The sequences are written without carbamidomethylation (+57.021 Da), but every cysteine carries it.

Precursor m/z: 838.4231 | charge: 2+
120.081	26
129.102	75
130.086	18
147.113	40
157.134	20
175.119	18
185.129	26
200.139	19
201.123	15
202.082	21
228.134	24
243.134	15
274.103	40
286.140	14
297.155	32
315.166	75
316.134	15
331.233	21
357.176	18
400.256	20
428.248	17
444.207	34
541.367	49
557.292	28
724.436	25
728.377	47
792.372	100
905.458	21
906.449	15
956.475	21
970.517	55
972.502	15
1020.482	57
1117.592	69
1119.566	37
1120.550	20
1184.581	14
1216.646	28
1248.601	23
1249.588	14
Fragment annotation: {"129.102": "y1-H2O+", "130.086": "y1-NH3+", "147.113": "y1+", "201.123": "b2+", "297.155": "b3-H2O+", "315.166": "b3+", "357.176": "NLE internal", "400.256": "a4+", "428.248": "b4+", "444.207": "SNLE internal", "557.292": "b5+", "728.377": "y7-CH4SO+", "792.372": "y7+", "905.458": "y8+", "1020.482": "y9+", "1119.566": "y10+", "1248.601": "y11+"}
Possible sequences:
#1 ISNLEVDLPAMM(+15.99)AQK (0.65)
#2 ISNLEVDLPAM(+15.99)MAQK (0.35)
Species: Brachypodium distachyon | Precursor neutral mass: 1674.832 Da

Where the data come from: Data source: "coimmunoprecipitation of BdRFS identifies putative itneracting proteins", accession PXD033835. The sample originates from Brachypodium distachyon. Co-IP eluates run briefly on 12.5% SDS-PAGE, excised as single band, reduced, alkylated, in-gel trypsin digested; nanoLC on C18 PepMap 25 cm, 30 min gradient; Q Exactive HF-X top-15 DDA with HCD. The sample: material: leaf; health: healthy; extract: co-immunoprecipitation eluate, in-gel trypsin digest. Proteolysis was carried out with trypsin. The software merged each recognised isotope cluster into one peak at charge 1.